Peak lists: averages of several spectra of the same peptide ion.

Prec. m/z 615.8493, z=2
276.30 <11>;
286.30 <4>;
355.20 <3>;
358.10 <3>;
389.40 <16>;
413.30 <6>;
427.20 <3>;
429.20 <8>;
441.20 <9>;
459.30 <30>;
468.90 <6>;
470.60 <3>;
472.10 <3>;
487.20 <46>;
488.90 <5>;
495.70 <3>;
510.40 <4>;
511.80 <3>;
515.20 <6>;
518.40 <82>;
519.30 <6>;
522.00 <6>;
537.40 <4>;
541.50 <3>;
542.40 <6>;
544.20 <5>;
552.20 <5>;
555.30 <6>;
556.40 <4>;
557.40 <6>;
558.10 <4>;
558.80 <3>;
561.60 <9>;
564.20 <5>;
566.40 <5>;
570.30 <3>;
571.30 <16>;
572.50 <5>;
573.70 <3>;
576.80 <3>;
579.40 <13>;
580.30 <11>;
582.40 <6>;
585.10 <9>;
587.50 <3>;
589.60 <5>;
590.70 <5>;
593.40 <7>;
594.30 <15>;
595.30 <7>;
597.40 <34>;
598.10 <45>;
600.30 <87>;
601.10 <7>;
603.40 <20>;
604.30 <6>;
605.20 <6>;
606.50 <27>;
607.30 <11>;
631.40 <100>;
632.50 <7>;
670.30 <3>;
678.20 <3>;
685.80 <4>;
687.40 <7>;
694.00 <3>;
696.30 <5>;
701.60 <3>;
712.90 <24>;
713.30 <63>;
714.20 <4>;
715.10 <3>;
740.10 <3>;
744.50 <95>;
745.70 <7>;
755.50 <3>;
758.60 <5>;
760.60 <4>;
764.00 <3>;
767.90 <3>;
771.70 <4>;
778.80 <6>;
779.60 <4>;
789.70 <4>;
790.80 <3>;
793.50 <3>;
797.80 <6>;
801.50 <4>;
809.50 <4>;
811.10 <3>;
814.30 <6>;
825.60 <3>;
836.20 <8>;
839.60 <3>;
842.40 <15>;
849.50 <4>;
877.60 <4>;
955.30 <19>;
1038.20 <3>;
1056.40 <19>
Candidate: DVSSELLRRR (0.85)
PTMs: none
Calculated monoisotopic mass: 1229.6840 Da
Explained intensity: 40%
Protein match: PHD and RING finger domain-containing protein C126.07c (SPCC126.07c, O94400)
Residues: 245-254
Fragment matches:
ion	m/z
y3	487.20
y4	600.30
precursor-18^2+	606.50
b6	631.40
b6 isotope	632.50
y5	713.30
y5 isotope	714.20
b7	744.50
y6	842.40
b9	1056.40

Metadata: In terms of species, the sample is from Schizosaccharomyces pombe. Method used for fragmentation: CID. Fragment m/z values are accurate only to about 0.5.